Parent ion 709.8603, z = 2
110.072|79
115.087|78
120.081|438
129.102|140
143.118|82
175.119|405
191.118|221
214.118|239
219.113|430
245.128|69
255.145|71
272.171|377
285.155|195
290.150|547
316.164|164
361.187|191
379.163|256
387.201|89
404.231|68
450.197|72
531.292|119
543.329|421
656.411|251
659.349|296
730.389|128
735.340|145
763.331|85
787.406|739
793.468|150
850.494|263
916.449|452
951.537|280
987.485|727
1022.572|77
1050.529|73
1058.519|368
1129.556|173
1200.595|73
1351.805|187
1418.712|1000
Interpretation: FAAAAAEGAGAAGLDR - 90%
Mods: none
Elemental formula: C60H95N19O21
Calculated mass: 1417.6950 Da
Matched intensity: 66%
Cleavages seen: 11 of 15
Protein match: Fumarate reductase (BJF96_g720, A0A2J8E302)
Protein's organism: Verticillium dahliae
Precursor neutral mass: 1417.706 Da
Explained peaks: 175.119 (y(1)); 531.292 (y(5)); 659.349 (y(7)); 730.389 (y(8)); 787.406 (y(9)); 916.449 (y(10)); 987.485 (y(11)); 1058.519 (y(12)); 1200.595 (y(14)); 219.113 (b(2)); 290.150 (b(3)); 361.187 (b(4)); 1129.556 (b(14)); 191.118 (a(2)); 1418.712 (precursor); 214.118 (internal AAA); 285.155 (internal AAAA); 120.081 (immonium F)

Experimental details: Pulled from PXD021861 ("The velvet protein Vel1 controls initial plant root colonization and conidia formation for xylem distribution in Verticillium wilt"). The analysed material came from Verticillium dahliae JR2. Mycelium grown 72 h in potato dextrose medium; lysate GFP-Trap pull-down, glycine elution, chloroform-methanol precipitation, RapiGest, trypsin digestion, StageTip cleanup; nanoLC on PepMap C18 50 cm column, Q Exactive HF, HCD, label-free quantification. Recorded for this sample: strain: JR2; material: mycelium; medium: potato dextrose medium; time: 72 h growth; extract: GFP-Trap affinity pull-down. The protease used was trypsin. MS instrument: Q Exactive HF. Note that fragments of known charge are reported as if singly charged.